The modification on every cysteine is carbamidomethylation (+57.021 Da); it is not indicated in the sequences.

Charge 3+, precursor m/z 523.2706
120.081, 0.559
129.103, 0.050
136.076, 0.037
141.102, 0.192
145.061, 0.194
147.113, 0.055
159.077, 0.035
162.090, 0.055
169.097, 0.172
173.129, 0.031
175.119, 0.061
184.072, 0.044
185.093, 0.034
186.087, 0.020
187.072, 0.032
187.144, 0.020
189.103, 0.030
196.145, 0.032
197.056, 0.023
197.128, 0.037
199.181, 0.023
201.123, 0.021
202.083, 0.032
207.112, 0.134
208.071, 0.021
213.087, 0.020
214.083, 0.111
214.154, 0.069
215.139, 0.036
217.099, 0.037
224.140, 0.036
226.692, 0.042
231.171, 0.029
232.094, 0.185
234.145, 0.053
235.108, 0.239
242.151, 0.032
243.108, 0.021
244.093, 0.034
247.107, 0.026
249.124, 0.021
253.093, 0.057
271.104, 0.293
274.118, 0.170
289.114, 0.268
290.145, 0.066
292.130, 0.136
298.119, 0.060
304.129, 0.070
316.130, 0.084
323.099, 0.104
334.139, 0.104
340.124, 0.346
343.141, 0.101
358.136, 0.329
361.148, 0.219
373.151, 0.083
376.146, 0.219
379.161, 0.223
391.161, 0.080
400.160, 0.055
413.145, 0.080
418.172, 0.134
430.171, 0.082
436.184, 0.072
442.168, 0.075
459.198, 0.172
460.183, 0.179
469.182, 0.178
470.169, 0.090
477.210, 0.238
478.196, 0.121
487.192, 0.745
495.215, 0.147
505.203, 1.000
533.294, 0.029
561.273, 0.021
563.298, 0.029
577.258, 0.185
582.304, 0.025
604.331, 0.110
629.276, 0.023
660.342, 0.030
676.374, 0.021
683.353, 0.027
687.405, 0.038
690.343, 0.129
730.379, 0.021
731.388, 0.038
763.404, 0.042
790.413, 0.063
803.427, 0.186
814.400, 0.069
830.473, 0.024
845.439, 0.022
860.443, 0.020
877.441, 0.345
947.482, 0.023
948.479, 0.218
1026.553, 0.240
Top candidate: SGSRQTLFASQVMR
Assignment confidence: 0.90
Close rivals: n/a
Explained intensity: 16%
Protein: Cytosolic purine 5'-nucleotidase (NT5C2, P49902)
Location: 443-456
Protein's organism: Homo sapiens
Neutral mass: 1566.790 Da
Ions assigned: 120.081 Imm-F | 145.061 b2 | 175.119 y1 | 186.087 b4-NH3++ | 214.083 b3-H2O | 232.094 b3 | 533.294 y4 | 582.304 b11++ | 660.342 y11-NH3++ | 730.379 b7 | 860.443 b8-NH3 | 877.441 b8 | 948.479 b9

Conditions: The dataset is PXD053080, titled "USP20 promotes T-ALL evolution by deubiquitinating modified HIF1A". Organism(s): Homo sapiens. Sample conditions: material: cell lysate immunoprecipitate; genotype: USP20-Flag overexpression; treatment: control IgG pull-down. Protease used: trypsin. Instrument = Orbitrap Exploris 480. The peak lists were processed by MaxQuant, which moves fragments of known charge to their 1+ m/z.